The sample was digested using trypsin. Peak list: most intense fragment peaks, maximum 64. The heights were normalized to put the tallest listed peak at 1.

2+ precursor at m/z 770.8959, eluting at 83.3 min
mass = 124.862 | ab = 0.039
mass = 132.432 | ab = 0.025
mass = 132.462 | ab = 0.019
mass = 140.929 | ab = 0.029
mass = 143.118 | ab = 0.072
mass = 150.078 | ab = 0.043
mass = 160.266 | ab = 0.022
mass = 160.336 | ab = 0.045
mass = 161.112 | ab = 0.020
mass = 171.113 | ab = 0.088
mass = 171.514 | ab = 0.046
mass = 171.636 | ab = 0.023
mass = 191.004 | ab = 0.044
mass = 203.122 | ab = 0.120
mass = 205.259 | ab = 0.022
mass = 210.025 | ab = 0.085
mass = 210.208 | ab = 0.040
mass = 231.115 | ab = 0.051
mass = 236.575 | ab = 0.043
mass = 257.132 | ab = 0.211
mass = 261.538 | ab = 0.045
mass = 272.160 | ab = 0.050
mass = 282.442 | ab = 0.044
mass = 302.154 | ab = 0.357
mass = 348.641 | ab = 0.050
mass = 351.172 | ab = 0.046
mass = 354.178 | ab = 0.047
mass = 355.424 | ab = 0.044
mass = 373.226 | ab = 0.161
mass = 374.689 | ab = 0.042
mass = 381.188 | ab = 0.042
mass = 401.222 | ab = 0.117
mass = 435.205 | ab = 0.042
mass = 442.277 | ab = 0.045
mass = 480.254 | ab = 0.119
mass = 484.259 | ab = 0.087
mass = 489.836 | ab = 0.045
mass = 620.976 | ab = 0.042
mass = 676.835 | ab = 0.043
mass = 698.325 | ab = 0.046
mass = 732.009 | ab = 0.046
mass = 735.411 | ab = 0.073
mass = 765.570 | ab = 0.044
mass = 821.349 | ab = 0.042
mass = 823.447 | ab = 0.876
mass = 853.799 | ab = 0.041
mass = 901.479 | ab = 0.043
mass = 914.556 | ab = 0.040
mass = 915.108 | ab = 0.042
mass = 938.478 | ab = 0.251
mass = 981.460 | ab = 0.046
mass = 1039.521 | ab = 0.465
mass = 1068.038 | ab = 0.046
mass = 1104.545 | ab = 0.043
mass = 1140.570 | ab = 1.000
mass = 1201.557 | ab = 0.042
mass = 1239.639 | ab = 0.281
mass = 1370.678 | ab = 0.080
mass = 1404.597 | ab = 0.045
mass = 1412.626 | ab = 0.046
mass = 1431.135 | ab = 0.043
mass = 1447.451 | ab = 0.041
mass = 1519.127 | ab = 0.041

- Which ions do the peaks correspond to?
  480.254 y4 | 823.447 y7 | 938.478 y8 | 1039.521 y9 | 1140.570 y10 | 1239.639 y11 | 1370.678 y12 | 171.113 b2 | 302.154 b3 | 401.222 b4 | 676.835 y12-H2O 2+ | 484.259 b5-H2O | 143.118 a2 | 373.226 a4 | 203.122 int. MV-CO | 231.115 int. MV

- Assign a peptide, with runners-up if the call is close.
  VAMVTTDPFVFSAR
Probability: 99%